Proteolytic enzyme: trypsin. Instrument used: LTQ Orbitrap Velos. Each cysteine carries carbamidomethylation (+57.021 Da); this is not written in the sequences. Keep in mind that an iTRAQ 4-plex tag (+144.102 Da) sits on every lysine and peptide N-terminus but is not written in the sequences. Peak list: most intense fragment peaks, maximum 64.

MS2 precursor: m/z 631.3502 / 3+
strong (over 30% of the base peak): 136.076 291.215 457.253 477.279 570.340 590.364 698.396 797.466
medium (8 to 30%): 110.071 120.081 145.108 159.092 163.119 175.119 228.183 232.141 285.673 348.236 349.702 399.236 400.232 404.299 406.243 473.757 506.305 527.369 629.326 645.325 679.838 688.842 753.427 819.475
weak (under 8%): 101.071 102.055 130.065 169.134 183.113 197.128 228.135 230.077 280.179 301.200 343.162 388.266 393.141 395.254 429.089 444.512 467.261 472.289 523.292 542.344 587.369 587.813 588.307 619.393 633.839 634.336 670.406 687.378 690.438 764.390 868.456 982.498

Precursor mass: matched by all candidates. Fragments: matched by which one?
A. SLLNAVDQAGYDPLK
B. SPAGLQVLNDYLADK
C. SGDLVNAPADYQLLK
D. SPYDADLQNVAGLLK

Pick B, SPAGLQVLNDYLADK.

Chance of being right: 99%
What each peak is:
291.215  y1
698.396  b6
477.279  y3
457.253  b4
136.076  Y immonium
570.340  b5
590.364  y4
797.466  b7
406.243  y2
753.427  y5
400.232  b3
232.141  b1
542.344  a5
343.162  int LND
467.261  int PAGLQ
868.456  y6
982.498  y7
393.141  int NDY
230.077  int ND
228.135  int QV
670.406  a6
301.200  a2
101.071  Q immonium